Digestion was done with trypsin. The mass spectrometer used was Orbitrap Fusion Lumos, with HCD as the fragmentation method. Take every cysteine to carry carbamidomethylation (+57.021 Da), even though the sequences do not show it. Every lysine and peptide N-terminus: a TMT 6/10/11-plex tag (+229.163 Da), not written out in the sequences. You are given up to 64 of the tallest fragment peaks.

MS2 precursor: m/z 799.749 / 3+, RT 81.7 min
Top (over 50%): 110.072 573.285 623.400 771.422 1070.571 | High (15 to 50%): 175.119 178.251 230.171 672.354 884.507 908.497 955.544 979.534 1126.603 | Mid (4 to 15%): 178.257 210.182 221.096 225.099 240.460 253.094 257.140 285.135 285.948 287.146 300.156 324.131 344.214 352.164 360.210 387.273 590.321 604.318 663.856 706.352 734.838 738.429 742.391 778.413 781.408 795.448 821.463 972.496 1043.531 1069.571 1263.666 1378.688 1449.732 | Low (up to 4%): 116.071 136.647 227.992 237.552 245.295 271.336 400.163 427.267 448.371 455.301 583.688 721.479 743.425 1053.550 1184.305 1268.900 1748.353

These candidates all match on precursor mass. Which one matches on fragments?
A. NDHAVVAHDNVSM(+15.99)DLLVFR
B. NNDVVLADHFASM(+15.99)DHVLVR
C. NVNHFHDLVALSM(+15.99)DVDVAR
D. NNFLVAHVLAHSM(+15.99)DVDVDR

Option B.

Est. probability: 0.99
Peaks accounted for:
y1 175.119
y3 387.273
y5 623.400
y6 738.429
y8 972.496
y9 1043.531
b1 344.214
b3 573.285
b4 672.354
b5 771.422
b6 884.507
b7 955.544
b8 1070.571
b9(2+) 604.318
y7-64 821.463
y8-64 908.497
y9-64 979.534
y10-64 1126.603
y11-64 1263.666
y12-64 1378.688
y13-64 1449.732
b8-17 1053.550
a5 743.425
precursor-64(3+) 778.413
DH-28 internal 225.099
DH internal 253.094
HF-28 internal 257.140
HF internal 285.135
LAD internal 300.156
ADH internal 324.131
DHV internal 352.164
DHF internal 400.163
immonium H 110.072
cleaved tag 230.171